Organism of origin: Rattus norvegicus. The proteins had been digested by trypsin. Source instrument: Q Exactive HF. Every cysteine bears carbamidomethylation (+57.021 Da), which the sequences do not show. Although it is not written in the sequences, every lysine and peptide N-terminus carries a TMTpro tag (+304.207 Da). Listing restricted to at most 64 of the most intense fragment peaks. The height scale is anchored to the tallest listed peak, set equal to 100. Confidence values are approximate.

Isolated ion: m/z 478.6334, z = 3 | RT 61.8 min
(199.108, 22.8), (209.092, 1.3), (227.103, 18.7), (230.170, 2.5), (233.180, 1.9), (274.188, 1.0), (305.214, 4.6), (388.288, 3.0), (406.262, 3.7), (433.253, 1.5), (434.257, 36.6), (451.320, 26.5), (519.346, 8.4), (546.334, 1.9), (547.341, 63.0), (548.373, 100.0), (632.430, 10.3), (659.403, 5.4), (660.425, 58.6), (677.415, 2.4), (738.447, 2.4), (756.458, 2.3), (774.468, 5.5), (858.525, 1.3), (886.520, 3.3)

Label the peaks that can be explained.
internal PE-CO 199.108 | internal PE-H2O 209.092 | internal PE 227.103 | tag ion 305.214 | a1 406.262 | b1 434.257 | y1 451.320 | a2 519.346 | b2 547.341 | y2 548.373 | a3 632.430 | y3-H2O 659.403 | b3 660.425 | y3 677.415 | y4-H2O 756.458 | y4 774.468 | a5 858.525 | b5 886.520

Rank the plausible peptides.
ELLPEPK
ID confidence: 99%

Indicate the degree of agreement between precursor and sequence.
Theoretical m/z = 478.6335, thus error = -0.2 ppm.

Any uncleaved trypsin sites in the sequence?
Zero missed sites.

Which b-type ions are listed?
b1, b2, b3 and b5.